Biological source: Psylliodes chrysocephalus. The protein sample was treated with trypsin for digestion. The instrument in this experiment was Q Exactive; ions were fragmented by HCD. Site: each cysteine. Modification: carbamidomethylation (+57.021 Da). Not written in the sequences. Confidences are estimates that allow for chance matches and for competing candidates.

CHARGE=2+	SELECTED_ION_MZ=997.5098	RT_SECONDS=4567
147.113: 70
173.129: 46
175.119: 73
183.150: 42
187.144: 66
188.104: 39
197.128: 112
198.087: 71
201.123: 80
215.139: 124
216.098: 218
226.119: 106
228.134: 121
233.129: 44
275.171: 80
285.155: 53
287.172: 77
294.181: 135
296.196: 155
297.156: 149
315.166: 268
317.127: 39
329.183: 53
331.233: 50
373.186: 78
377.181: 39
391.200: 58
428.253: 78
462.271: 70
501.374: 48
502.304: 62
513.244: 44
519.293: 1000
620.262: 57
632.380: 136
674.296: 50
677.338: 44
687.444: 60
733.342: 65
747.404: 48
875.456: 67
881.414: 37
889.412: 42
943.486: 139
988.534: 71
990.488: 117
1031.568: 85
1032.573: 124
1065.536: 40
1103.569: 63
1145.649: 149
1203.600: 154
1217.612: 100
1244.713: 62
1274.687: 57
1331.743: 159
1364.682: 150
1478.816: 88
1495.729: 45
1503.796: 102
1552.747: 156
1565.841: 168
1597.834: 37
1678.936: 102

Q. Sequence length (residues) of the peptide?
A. Residues: 17.

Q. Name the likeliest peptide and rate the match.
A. ITVQGMFNLDQDIPQFK (almost certain, 99%)

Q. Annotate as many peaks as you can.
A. 519.293 (y(4)); 1552.747 (y(13)); 296.196 (b(3)-H2O); 1364.682 (y(11)); 632.380 (y(5)); 294.181 (y(2)); 215.139 (b(2)); 990.488 (y(8)); 197.128 (b(2)-H2O); 1217.612 (y(10)); 373.186 (internal-PQF); 147.113 (y(1)); 875.456 (y(7)); 187.144 (a(2)); 1103.569 (y(9)); 285.155 (internal-VQG); 329.183 (internal-TVQ); 747.404 (y(6)); 1495.729 (y(12)); 317.127 (internal-QGM)

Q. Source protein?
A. Exportin-1 (PSYICH_LOCUS2329, A0A9P0G988), residues 986 to 1002.

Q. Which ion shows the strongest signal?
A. m/z 519.293 is y(4): the last 4 residues (PQFK), charge 1+.